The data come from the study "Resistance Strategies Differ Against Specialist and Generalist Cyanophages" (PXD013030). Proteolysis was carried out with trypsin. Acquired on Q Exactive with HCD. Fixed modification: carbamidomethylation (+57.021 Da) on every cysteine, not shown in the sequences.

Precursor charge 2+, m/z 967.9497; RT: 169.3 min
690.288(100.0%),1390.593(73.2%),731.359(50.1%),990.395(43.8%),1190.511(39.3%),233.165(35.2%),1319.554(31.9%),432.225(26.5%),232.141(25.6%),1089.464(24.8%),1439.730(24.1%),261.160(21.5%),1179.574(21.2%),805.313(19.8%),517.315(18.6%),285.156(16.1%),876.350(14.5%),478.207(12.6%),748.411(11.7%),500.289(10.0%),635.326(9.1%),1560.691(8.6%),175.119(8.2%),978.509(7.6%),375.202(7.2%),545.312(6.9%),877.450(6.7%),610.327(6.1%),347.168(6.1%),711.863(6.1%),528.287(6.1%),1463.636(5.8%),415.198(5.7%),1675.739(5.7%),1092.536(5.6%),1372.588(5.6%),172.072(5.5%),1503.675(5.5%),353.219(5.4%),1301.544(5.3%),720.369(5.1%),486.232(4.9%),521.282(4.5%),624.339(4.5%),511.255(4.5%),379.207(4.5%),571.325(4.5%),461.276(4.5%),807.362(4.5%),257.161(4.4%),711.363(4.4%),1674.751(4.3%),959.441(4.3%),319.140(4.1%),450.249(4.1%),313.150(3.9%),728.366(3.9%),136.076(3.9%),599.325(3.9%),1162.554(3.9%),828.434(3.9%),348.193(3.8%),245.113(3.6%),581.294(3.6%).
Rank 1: FINGIAETVNADPDMDGR, probability 0.99
Modifications: none
Theoretical neutral mass: 1933.8840 Da
Mass error: +0.4 ppm
Intensity explained: 70%
Backbone bonds with an ion: 15 of 17
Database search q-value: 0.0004
Measured neutral mass: 1933.885 Da
Order taken from the database: F1-I2, P13-D14
Peak identities:
y1 175.12
y2 232.14
y3 347.17
y4 478.21
y6 690.29
y7 805.31
y8 876.35
y9 990.40
y10 1089.46
y11 1190.51
y12 1319.55
y13 1390.59
y14 1503.68
y15 1560.69
y16 1674.75
b2 261.16
b3 375.20
b4 432.23
b5 545.31
y12-H2O 1301.54
y13-H2O 1372.59
b4-NH3 415.20
b5-NH3 528.29
b6-NH3 599.33
b7-NH3 728.37
b8-H2O 828.43
a2 233.17
a5 517.32
p-NH3++ 959.44
internal NG 172.07
internal ING 285.16